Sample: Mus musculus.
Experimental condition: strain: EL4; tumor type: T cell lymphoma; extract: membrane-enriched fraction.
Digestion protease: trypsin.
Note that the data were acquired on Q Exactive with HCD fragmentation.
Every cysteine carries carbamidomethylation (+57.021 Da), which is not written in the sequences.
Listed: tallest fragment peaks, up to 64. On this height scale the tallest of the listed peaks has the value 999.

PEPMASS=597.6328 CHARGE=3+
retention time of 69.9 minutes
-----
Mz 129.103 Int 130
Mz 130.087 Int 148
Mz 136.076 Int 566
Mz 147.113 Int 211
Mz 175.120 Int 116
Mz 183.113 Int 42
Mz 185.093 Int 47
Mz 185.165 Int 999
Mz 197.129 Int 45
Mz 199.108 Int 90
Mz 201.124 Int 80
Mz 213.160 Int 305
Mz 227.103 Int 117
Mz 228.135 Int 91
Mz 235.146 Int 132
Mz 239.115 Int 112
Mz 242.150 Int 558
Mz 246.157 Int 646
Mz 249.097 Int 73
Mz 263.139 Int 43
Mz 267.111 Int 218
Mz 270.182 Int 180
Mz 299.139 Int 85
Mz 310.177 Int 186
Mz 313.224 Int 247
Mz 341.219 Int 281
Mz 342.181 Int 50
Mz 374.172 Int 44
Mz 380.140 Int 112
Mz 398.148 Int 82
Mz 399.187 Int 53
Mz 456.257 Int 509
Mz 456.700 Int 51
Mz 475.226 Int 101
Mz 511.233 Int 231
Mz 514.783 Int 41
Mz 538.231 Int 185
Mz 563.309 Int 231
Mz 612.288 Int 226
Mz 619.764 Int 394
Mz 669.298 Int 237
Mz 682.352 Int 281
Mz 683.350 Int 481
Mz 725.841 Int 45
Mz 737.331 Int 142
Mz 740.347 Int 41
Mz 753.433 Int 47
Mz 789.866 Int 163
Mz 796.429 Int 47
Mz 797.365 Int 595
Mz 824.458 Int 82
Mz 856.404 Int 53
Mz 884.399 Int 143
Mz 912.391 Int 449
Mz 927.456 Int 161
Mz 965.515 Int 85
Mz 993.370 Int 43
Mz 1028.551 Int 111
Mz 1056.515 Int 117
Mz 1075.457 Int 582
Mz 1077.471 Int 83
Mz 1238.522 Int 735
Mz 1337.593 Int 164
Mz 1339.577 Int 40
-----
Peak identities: y1 = 175.120, y2 = 246.157, y4 = 475.226, y5 = 612.288, y6 = 740.347, y7 = 797.365, y7(2+) = 399.187, y8 = 912.391, y8(2+) = 456.700, y9 = 1075.457, y9(2+) = 538.231, y10 = 1238.522, y10(2+) = 619.764, y11 = 1337.593, y11(2+) = 669.298, y12(2+) = 725.841, y14(2+) = 789.866, b2 = 213.160, b3 = 270.182, b4 = 341.219, a2 = 185.165, a4 = 313.224, internal-VGA = 228.135, internal-VY-28 = 235.146, internal-GAI = 242.150, internal-VY = 263.139, immonium Y = 136.076
Best match: LVGAIVYYDGQHNDAR (99%)
Molecular formula: C79H119N23O25 | Calculated mass: 1789.8747 Da | Precursor mass error: +1.0 ppm | Explained intensity: 63% | Backbone bonds with an ion: 13 of 15 | Taxon: Mus musculus